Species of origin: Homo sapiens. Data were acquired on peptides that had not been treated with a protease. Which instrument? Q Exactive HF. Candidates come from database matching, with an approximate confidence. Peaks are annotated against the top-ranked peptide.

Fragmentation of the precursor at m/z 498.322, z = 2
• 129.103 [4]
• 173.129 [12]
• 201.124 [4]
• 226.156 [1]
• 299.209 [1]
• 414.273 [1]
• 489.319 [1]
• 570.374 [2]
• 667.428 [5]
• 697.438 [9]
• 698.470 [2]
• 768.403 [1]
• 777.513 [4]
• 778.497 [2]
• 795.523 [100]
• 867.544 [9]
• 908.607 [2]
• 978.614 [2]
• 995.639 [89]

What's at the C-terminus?
The residue is lysine (K).

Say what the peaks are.
y4 at 414.273 | y5 at 570.374 | y6 at 698.470 | y7 at 795.523 | y8 at 908.607 | b2 at 201.124 | y1-H2O at 129.103 | y3-H2O at 299.209 | y7-NH3 at 778.497 | a2 at 173.129 | prec-H2O^2 at 489.319 | prec at 995.639 | internal-PK at 226.156

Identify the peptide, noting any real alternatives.
SLPKRPLGK
Conf.: 0.99